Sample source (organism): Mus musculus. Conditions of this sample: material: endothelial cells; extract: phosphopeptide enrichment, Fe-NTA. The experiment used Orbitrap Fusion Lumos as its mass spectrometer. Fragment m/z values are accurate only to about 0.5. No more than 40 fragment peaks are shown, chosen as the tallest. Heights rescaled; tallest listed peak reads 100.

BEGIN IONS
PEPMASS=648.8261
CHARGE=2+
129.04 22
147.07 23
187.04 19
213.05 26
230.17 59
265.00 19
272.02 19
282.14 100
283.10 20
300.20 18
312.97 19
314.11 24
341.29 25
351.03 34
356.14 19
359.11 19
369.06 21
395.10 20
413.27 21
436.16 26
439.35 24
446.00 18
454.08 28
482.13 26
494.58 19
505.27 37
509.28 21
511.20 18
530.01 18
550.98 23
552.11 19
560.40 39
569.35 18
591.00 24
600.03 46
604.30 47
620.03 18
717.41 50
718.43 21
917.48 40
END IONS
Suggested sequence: S[Phospho]PDSILVTASVK
Confidence in the match: probable, 95%
Modifications: phosphorylation on S1; Elemental formula: C53H94N13O22P; From protein: Serine/threonine-protein kinase Sgk1 (Sgk1, Q9WVC6); Residues: 401-412; Neutral mass: 1295.638 Da; Residues whose order the peaks leave open: S1-P2, S4-I5, T8-V11
Assigned peaks:
147.07 y1+
505.27 y5+
604.30 y6+
717.41 y7+
359.11 y7++
917.48 y9+
265.00 b2+
129.04 y1-H2O+
282.14 b3-H3PO4+
369.06 b4-H3PO4+
482.13 b5-H3PO4+
600.03 parent-H3PO4++
718.43 y7+ isotope